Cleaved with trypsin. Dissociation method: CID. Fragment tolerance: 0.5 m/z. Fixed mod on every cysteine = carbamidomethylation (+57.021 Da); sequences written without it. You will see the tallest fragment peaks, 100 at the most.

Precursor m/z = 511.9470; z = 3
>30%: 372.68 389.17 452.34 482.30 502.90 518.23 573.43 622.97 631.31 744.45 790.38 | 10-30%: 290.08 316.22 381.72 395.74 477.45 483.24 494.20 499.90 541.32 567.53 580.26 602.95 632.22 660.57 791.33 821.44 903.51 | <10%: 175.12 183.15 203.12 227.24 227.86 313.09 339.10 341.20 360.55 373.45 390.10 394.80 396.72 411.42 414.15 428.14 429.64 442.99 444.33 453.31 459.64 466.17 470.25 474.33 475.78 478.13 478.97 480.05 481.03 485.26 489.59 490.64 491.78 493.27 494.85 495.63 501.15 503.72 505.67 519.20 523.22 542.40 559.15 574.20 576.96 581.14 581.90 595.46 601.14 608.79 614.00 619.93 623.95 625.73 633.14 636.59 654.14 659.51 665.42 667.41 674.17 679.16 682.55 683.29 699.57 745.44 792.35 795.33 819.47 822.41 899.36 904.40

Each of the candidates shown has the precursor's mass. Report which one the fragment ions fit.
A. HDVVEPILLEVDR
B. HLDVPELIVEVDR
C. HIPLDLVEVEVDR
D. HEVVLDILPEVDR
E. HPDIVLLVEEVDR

A (HDVVEPILLEVDR). In terms of matched b and y ions, the counts are 19 for A, 8 for B, 10 for C, 8 for D and 9 for E.

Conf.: near certain
Fragment matches: 175.12 y1; 290.08 y2; 389.17 y3; 518.23 y4; 631.31 y5; 316.22 y5 2+; 744.45 y6; 372.68 y6 2+; 478.13 y8 2+; 580.26 b5; 790.38 b7; 395.74 b7 2+; 903.51 b8; 452.34 b8 2+; 573.43 b10 2+; 622.97 b11 2+; 499.90 b9-H2O 2+; 390.10 y3 isotope; 519.20 y4 isotope; 581.14 b5 isotope; 632.22 y5 isotope; 745.44 y6 isotope; 791.33 b7 isotope; 904.40 b8 isotope